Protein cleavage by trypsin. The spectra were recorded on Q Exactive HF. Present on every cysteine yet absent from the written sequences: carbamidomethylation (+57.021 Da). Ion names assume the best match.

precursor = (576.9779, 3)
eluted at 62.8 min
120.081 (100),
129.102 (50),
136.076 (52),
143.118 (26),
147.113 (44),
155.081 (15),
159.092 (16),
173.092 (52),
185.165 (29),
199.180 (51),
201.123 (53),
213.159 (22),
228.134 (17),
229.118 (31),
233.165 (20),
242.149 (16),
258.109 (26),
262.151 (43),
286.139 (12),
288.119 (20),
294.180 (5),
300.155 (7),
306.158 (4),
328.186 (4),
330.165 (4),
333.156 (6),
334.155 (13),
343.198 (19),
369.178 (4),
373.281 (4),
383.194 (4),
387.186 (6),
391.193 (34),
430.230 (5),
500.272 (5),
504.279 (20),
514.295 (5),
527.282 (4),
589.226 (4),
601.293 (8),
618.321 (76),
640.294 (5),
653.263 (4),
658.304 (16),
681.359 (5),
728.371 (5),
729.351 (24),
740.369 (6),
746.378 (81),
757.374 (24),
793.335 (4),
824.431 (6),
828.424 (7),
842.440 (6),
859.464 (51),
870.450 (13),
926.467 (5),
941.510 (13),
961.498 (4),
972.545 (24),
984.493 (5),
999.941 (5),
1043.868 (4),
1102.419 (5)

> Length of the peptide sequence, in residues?
16 residues long.

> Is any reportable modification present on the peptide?
Modifications to report: none.

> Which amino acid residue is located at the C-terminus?
Arginine, symbol R.

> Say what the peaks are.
{"y2": 262.15, "y3": 391.19, "y4": 504.28, "y5": 618.32, "y6": 746.38, "y7": 859.46, "y7(2+)": 430.23, "y8": 972.55, "b3": 258.11, "b7": 658.30, "b8": 757.37, "b9": 870.45, "y5-17": 601.29, "y6-18": 728.37, "y6-17": 729.35, "y7-17": 842.44, "b7-18": 640.29, "a2": 173.09, "VL-28 internal": 185.17, "EV-28 internal": 201.12, "VL internal": 213.16, "NL internal": 228.13, "EV internal": 229.12, "LQ internal": 242.15, "GEV internal": 286.14, "TGE internal": 288.12, "EGI internal": 300.16, "LES internal": 330.17, "TGEV internal": 387.19}

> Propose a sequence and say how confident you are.
AEGITGEVLLQNLESR (0.99)